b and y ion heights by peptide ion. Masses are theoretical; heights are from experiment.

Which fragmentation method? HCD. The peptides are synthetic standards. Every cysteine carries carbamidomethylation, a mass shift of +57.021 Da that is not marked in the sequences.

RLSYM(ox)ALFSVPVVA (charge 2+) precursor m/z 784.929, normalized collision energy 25
189.1234 <11> (y2)
385.2445 <63> (y4)
426.2258 <8> (b7^2)
484.3130 <3> (y5)
499.7600 <10> (b8^2)
543.2761 <6> (b9^2)
592.8102 <5> (b10^2)
641.3367 <11> (b11^2)
690.8708 <4> (b12^2)
740.4050 <3> (b13^2)
851.4444 <7> (b7)
998.5128 <8> (b8)
1085.5448 <7> (b9)
1184.6133 <100> (b10)
1380.7344 <10> (b12)

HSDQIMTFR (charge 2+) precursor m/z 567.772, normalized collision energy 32
175.1190 <16> (y1)
225.0982 <41> (b2)
322.1874 <4> (y2)
340.1252 <9> (b3)
423.2350 <7> (y3)
468.1837 <8> (b4)
554.2755 <17> (y4)
581.2678 <7> (b5)
667.3596 <12> (y5)
712.3083 <3> (b6)
795.4182 <34> (y6)
813.3560 <2> (b7)
910.4451 <50> (y7)
997.4772 <100> (y8)

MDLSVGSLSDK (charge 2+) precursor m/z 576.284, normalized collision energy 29
147.1128 <6> (y1)
247.0747 <91> (b2)
262.1397 <5> (y2)
349.1718 <16> (y3)
360.1588 <23> (b3)
447.1908 <11> (b4)
453.2505 <5> (y9^2)
462.2558 <8> (y4)
546.2592 <2> (b5)
549.2878 <12> (y5)
606.3093 <92> (y6)
705.3777 <58> (y7)
792.4098 <100> (y8)
905.4938 <56> (y9)
1020.5208 <41> (y10)

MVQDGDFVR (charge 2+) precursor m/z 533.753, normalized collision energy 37
175.1190 <50> (y1)
231.1162 <21> (b2)
274.1874 <16> (y2)
359.1747 <2> (b3)
421.2558 <85> (y3)
536.2827 <8> (y4)
593.3042 <100> (y5)
708.3311 <71> (y6)
836.3897 <88> (y7)
935.4581 <17> (y8)

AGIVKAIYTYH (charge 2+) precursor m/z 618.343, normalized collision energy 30
129.0659 <2> (b2)
156.0768 <100> (y1)
242.1499 <55> (b3)
319.1401 <24> (y2)
341.2183 <17> (b4)
420.1878 <15> (y3)
448.2372 <14> (y7^2)
469.3133 <4> (b5)
497.7715 <15> (y8^2)
540.3504 <17> (b6)
554.3135 <6> (y9^2)
582.8242 <9> (y10^2)
583.2511 <19> (y4)
653.4344 <11> (b7)
696.3351 <16> (y5)
767.3723 <42> (y6)
816.4978 <6> (b8)
895.4672 <33> (y7)
917.5455 <7> (b9)
994.5356 <13> (y8)
1080.6088 <10> (b10)

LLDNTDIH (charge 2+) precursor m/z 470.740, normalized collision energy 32
156.0768 <100> (y1)
227.1754 <20> (b2)
269.1608 <49> (y2)
342.2024 <6> (b3)
384.1878 <12> (y3)
485.2354 <13> (y4)
599.2784 <24> (y5)
714.3053 <91> (y6)
827.3893 <32> (y7)

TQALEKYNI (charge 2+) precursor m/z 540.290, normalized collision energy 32
132.1019 <8> (y1)
230.1135 <100> (b2)
246.1448 <7> (y2)
301.1506 <33> (b3)
409.2082 <4> (y3)
414.2347 <3> (b4)
537.3031 <25> (y4)
543.2773 <4> (b5)
666.3457 <25> (y5)
779.4298 <19> (y6)
834.4356 <8> (b7)
850.4669 <42> (y7)
948.4785 <5> (b8)

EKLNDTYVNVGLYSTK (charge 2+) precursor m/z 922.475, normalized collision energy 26
147.1128 <12> (y1)
248.1605 <19> (y2)
258.1448 <25> (b2)
335.1925 <53> (y3)
371.2289 <75> (b3)
485.2718 <16> (b4)
498.2558 <55> (y4)
600.2988 <53> (b5)
611.3399 <13> (y5)
617.3091 <2> (b11^2)
668.3614 <90> (y6)
673.8512 <3> (b12^2)
701.3464 <13> (b6)
767.4298 <31> (y7)
793.9067 <7> (y14^2)
798.8989 <1> (b14^2)
857.9542 <38> (y15^2)
864.4098 <22> (b7)
881.4727 <100> (y8)
963.4782 <27> (b8)
980.5411 <76> (y9)
1077.5211 <13> (b9)
1143.6045 <61> (y10)
1176.5895 <25> (b10)
1233.6110 <6> (b11)
1244.6521 <73> (y11)
1346.6951 <13> (b12)
1359.6791 <37> (y12)
1473.7220 <50> (y13)
1509.7584 <7> (b13)
1586.8060 <37> (y14)

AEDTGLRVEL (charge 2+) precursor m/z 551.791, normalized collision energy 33
132.1019 <11> (y1)
201.0870 <63> (b2)
261.1445 <2> (y2)
316.1139 <19> (b3)
360.2129 <1> (y3)
372.1878 <1> (b7^2)
417.1616 <4> (b4)
474.1831 <2> (b5)
516.3140 <18> (y4)
629.3981 <13> (y5)
686.4196 <57> (y6)
743.3682 <11> (b7)
787.4672 <55> (y7)
842.4366 <4> (b8)
902.4942 <100> (y8)
971.4792 <6> (b9)
1031.5367 <5> (y9)